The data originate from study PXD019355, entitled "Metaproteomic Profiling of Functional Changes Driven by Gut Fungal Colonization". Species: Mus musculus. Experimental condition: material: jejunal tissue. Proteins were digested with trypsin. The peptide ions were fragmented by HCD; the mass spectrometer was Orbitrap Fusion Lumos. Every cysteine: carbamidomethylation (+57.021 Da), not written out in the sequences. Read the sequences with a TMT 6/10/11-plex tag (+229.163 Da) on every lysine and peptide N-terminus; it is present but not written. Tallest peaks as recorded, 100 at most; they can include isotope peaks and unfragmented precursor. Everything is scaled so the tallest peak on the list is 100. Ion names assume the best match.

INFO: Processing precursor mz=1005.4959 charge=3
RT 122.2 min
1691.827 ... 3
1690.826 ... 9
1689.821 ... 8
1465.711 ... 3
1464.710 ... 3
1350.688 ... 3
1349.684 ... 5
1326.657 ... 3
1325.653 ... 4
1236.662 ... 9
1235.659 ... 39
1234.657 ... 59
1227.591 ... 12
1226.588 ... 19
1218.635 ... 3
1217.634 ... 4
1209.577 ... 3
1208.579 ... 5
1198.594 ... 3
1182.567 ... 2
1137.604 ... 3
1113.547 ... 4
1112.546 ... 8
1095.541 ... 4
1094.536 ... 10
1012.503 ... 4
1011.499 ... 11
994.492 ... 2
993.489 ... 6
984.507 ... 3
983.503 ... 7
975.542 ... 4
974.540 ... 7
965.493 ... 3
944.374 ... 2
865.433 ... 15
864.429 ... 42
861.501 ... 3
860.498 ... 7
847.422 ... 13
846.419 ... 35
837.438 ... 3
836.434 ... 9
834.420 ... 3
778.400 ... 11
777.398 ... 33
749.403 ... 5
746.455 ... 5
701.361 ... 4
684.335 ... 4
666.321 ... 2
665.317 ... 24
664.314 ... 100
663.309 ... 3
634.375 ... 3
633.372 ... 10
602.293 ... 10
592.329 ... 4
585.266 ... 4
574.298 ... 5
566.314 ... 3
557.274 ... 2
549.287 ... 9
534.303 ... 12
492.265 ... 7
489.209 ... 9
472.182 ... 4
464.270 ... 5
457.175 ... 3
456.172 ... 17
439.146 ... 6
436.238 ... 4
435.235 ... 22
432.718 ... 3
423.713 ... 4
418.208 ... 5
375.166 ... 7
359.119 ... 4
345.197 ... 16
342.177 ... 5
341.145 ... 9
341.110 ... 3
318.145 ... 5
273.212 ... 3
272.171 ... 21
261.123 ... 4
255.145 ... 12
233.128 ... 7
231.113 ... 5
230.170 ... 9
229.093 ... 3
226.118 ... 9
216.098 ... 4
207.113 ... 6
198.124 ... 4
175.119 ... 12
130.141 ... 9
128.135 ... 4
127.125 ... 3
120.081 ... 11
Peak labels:
  664.31 b4
  1234.66 y10
  864.43 b6
  1235.66 y10 13C
  846.42 b6-H2O
  777.40 b5
  665.32 b4 13C
  435.24 y3
  272.17 y2
  1226.59 b9
  456.17 internal PQDD
  345.20 b1
  865.43 b6 13C
  847.42 b6-H2O 13C
  255.15 y2-NH3
  534.30 y4
  175.12 y1
  1227.59 b9 13C
  778.40 b5 13C
  120.08 imm F
  1011.50 b7
  602.29 internal PYNNL
  633.37 y5
  1094.54 b8-H2O
  226.12 internal PQ
  489.21 internal PYNN
  1236.66 y10 13C2
  341.15 internal PQD
  230.17 whole tag
  130.14 reporter ion
  836.43 a6
  1690.83 y14 13C
  549.29 b3
  1112.55 b8
  1689.82 y14
  375.17 internal PYN
  233.13 internal PY-CO
  974.54 y8
  492.27 b2
  983.50 a7
  860.50 y7
  993.49 b7-H2O
  342.18 internal NNL
  749.40 a5
  746.46 y6
  464.27 a2
  418.21 y3-NH3
  1208.58 b9-H2O
  1349.68 y11
  128.14 reporter ion
  1012.50 b7 13C
  216.10 internal TN
  1095.54 b8-H2O 13C
  1325.65 b10
  975.54 y8 13C
  436.24 y3 13C
  359.12 internal QDD
  1217.63 y10-NH3
  261.12 internal PY
  701.36 internal PYNNLV
  198.12 internal PQ-CO
  1113.55 b8 13C
  1209.58 b9-H2O 13C
  1198.59 a9
  1464.71 y12
  984.51 a7 13C
  837.44 a6 13C
  127.13 reporter ion
  1350.69 y11 13C
  1326.66 b10 13C
  1137.60 y9
  634.38 y5 13C
  229.09 internal NN
  1691.83 y14 13C2
  861.50 y7 13C
  457.18 internal PQDD 13C
  1218.64 y10-NH3 13C
  1465.71 y12 13C
  666.32 b4 13C2
  994.49 b7-H2O 13C
Best candidate: DFGDLSFTNVPQDDPYNNLVVYPR (99%)
Modified residues: only the fixed ones
Calculated mass: 3013.4661 Da
Precursor error: -0.1 ppm
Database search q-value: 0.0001
Organism: Mus musculus
Precursor neutral mass: 3013.466 Da
Stretches of unproven order: P11-Q12